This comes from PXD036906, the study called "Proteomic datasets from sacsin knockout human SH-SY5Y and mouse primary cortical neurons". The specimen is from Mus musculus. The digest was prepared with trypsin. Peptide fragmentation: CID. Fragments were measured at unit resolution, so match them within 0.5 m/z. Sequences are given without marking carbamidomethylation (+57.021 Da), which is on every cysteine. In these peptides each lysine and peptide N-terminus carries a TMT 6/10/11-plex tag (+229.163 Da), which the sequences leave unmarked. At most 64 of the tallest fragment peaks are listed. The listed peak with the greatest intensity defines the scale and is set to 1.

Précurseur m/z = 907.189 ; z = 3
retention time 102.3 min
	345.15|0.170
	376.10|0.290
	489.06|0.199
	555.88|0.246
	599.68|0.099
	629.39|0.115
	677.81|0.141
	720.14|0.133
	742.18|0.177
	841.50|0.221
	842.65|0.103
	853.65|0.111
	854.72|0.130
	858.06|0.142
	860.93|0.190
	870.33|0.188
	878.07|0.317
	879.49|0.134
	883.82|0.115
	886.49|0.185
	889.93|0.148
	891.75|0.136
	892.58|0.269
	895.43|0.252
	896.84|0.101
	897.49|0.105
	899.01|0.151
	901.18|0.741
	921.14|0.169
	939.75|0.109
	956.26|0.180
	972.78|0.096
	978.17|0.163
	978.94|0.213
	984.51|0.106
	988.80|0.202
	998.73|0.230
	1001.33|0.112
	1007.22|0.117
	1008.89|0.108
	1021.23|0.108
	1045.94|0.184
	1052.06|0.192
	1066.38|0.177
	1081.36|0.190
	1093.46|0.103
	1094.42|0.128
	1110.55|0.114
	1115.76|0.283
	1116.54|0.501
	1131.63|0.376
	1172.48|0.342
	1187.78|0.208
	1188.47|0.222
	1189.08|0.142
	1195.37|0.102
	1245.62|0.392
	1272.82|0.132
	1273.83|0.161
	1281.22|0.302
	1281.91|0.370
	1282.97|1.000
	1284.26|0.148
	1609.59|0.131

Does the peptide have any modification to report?
No modifications to list.

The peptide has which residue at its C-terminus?
That is lysine (K).

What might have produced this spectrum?
1) DLGNLVLRPFGLSTENFQIK (prob. 99%)

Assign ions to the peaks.
376.10 is y1+; 489.06 is y2+; 878.07 is y5+; 1007.22 is y6+; 1195.37 is y8+; 1609.59 is y12+; 883.82 is y13++; 939.75 is y14++; 1045.94 is y16++; 1131.63 is y18++; 1188.47 is y19++; 345.15 is b1+; 742.18 is b5+; 841.50 is b6+; 1110.55 is b8+; 555.88 is b8++; 677.81 is b10++; 978.94 is b16++; 1052.06 is b17++; 1116.54 is b18++; 1172.48 is b19++; 1093.46 is b8-NH3+; 901.18 is prec-H2O+++; 842.65 is b6+ M+1

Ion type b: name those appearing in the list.
b1, b5, b6, b8, b10, b16, b17, b18 and b19.

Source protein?
Tetratricopeptide repeat protein 1 (Ttc1, Q91Z38), residues 253 to 272.

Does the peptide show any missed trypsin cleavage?
No site was missed.

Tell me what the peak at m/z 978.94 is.
Peak m/z 978.94 -> b16++: the first 16 residues (DLGNLVLRPFGLSTEN), charge 2+.